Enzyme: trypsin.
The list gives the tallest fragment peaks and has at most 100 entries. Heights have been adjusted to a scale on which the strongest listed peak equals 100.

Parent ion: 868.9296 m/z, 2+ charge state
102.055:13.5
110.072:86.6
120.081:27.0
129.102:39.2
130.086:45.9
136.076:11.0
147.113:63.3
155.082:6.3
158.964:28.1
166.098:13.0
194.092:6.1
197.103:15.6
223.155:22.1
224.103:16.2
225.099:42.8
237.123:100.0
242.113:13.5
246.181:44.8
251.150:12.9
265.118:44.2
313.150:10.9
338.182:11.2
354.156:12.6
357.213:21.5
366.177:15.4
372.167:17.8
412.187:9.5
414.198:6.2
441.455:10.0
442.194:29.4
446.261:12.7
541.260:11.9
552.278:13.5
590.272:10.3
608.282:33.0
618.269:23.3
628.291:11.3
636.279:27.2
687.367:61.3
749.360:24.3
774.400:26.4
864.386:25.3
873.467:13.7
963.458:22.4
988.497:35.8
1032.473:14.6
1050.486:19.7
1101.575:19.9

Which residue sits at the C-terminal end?
That is lysine (K).

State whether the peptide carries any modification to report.
Yes. To report: deamidation on Q14.

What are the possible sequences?
TYFSHIDVSPGSAQ(deam)VK
Reliability: highly likely, 95%

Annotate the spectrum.
110.072: imm(H); 120.081: imm(F); 129.102: y1-H2O; 130.086: y1-NH3; 136.076: imm(Y); 147.113: y1; 155.082: internal PG; 197.103: internal SH-CO; 223.155: internal HI-CO; 224.103: internal SPG-H2O; 225.099: internal SH; 237.123: a2; 242.113: internal SPG; 246.181: y2; 251.150: internal HI; 265.118: b2; 313.150: internal PGSA; 338.182: internal SHI; 354.156: internal FSH-H2O; 357.213: y3-H2O; 366.177: internal HID; 372.167: internal FSH; 412.187: b3; 442.194: internal PGSAQ(deam); 446.261: y4; 541.260: internal PGSAQ(deam)V; 608.282: a5; 618.269: b5-H2O; 636.279: b5; 687.367: y7; 749.360: b6; 774.400: y8; 864.386: b7; 873.467: y9; 963.458: b8; 988.497: y10; 1032.473: b9-H2O; 1050.486: b9; 1101.575: y11

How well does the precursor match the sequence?
Calc. m/z 868.9281, error +1.7 ppm.

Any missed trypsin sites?
Zero missed sites.

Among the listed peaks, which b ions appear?
b2, b3, b5, b6, b7, b8 and b9.

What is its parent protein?
Hemoglobin subunit alpha-1/2 (Hba1, P01946), residues 42 to 57 (not unique: other genes encoding it, 5).